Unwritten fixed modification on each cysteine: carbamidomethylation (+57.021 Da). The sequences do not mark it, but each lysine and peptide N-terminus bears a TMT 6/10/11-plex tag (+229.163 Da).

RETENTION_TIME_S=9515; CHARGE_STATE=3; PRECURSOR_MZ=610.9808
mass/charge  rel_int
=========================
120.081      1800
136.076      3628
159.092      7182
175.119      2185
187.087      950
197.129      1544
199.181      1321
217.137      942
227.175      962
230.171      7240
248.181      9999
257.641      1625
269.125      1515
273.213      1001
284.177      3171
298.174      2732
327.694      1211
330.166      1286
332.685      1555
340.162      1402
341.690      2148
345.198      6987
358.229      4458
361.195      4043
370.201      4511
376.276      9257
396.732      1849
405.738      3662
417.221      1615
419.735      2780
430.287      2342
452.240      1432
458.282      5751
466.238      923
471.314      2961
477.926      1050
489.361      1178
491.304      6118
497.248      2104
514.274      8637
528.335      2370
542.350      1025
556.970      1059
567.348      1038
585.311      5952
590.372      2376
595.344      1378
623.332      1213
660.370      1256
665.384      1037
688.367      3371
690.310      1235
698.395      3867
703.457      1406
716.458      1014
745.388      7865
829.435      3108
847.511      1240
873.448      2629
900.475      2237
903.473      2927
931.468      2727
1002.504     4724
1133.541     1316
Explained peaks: 175.119 -> y1 +R | 417.221 -> y4 +GNA | 514.274 -> y5 +P | 257.641 -> y5++ | 585.311 -> y6 +A | 698.395 -> y7 +L | 829.435 -> y8 +M | 900.475 -> y9 +A | 358.229 -> b1 +Q | 471.314 -> b2 +L | 528.335 -> b3 +G | 688.367 -> b4 +C | 745.388 -> b5 +G | 931.468 -> b6 +W | 1002.504 -> b7 +A | 1133.541 -> b8 +M | 497.248 -> y5-NH3 | 660.370 -> a4 | 903.473 -> a6 | 269.125 -> internal PGN | 340.162 -> internal APGN | 159.092 -> W immonium | 230.171 -> intact tag
Suggested sequence: QLGCGWAMLAPGNAR 99%
Error: -1.4 ppm
Intensity explained: 45%
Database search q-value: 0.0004
Source protein: Scavenger receptor cysteine-rich domain-containing protein DMBT1 (DMBT1, Q9UGM3)
Location: 534-548
Taxon: Homo sapiens
Order not fixed by the main ion series: G12-A14

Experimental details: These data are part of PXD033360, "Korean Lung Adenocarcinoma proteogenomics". The analysed material came from Homo sapiens. Proteogenomic study of lung adenocarcinoma in never-smokers lacking EGFR and ALK alterations, integrating genome, transcriptome and TMT-based proteome and phosphoproteome of tumors and adjacent normal tissue. Tumors were classified into proliferation, immune, angiogenesis and metabolism subgroups with distinct outcomes. Each run is one high-pH fraction of a TMT 10-plex set mixing several patients' samples. Experimental condition: material: lung tissue; clinical group: never-smoker lung adenocarcinoma without EGFR or ALK alteration; extract: tryptic peptides, high-pH reversed-phase fraction, global proteome; fraction: 18. Protein cleavage by trypsin. Mass spectrometer: Q Exactive. Fragmentation method: HCD.